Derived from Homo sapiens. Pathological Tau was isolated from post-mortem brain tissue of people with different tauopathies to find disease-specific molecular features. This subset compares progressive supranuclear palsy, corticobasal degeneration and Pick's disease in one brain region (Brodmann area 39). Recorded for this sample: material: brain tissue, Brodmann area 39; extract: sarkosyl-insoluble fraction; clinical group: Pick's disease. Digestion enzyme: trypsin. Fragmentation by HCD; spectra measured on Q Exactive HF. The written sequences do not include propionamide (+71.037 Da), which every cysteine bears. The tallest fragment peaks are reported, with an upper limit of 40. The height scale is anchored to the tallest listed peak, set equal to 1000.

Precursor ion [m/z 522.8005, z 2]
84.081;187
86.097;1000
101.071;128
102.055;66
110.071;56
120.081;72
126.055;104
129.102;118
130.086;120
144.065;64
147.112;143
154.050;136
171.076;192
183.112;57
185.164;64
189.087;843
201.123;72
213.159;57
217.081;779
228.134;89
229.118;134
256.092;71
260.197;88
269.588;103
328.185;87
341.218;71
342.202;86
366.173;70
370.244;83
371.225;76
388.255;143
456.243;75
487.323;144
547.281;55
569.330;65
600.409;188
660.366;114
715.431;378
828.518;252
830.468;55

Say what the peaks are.
147.112 (y1 +K); 260.197 (y2 +I); 388.255 (y3 +Q); 487.323 (y4 +V); 600.409 (y5 +L); 715.431 (y6 +D); 828.518 (y7 +I); 217.081 (b2 +SE); 129.102 (y1-H2O); 130.086 (y1-NH3); 370.244 (y3-H2O); 371.225 (y3-NH3); 189.087 (a2); 185.164 (internal LV-CO); 201.123 (internal ID-CO); 213.159 (internal LV); 228.134 (internal VQ); 229.118 (internal ID); 328.185 (internal DLV); 341.218 (internal LVQ); 342.202 (internal IDL); 456.243 (internal DLVQ); 84.081 (imm(K-NH3)); 86.097 (imm(L/I)); 101.071 (imm(Q)); 102.055 (imm(E))

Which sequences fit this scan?
SEIDLVQIK (confidence 0.99)

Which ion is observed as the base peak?
You are looking at imm(L/I) at m/z 86.097, which corresponds to the immonium ion of leucine or isoleucine.

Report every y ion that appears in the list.
y1, y2, y3, y4, y5, y6 and y7.

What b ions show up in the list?
b2.

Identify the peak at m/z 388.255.
Assignment for m/z 388.255: y3, i.e. the last 3 residues (QIK), charge 1+.